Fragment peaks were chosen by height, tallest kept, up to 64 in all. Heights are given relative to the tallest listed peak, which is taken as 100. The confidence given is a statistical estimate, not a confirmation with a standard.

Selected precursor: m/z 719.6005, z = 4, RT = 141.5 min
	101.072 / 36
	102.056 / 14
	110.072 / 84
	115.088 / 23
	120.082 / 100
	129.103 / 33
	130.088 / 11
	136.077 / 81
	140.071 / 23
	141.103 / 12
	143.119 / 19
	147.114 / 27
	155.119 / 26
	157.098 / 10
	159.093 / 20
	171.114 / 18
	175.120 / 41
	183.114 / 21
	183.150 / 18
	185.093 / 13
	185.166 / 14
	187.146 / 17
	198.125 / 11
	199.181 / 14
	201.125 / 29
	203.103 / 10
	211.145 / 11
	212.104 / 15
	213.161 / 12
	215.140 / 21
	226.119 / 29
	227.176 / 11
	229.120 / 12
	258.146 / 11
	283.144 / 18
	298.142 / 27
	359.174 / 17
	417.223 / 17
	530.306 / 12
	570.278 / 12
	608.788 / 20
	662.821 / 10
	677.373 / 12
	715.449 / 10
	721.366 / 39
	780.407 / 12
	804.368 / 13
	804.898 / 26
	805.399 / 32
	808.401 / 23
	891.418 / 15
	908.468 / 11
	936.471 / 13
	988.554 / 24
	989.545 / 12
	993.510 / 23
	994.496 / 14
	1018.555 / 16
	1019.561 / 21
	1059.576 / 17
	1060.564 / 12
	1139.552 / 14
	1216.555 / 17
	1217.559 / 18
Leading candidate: ETPQGLIEDFHPAFYHGMQFIAGNR
Match probability: 90%
Runners-up: none in contention
Theoretical neutral mass: 2874.3548 Da
Matched intensity: 38%
Bonds covered: 7 of 24
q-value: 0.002
Protein match: DNA-directed RNA polymerase (RPO41, A0A1D8PCA4)
Location: 577-601
Measured neutral mass: 2874.373 Da
Stretches of unproven order: E1-H11, P12-H16, M18-Q19, A22-N24
Annotated peaks:
mz,ion
175.120,y1
417.223,y4
530.306,y5
677.373,y6
936.471,y8
993.510,y9
804.898,y14++
102.056,a1
203.103,a2
283.144,internal PQG
101.072,immonium Q
110.072,immonium H
120.082,immonium F
136.077,immonium Y
805.399,y14++ isotope

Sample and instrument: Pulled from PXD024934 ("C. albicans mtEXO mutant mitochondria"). The biological material was derived from Candida albicans. The sample: material: isolated mitochondria; extract: FASP trypsin digest. Proteolysis: trypsin. Fragment spectra were generated by HCD and measured on LTQ Orbitrap Elite.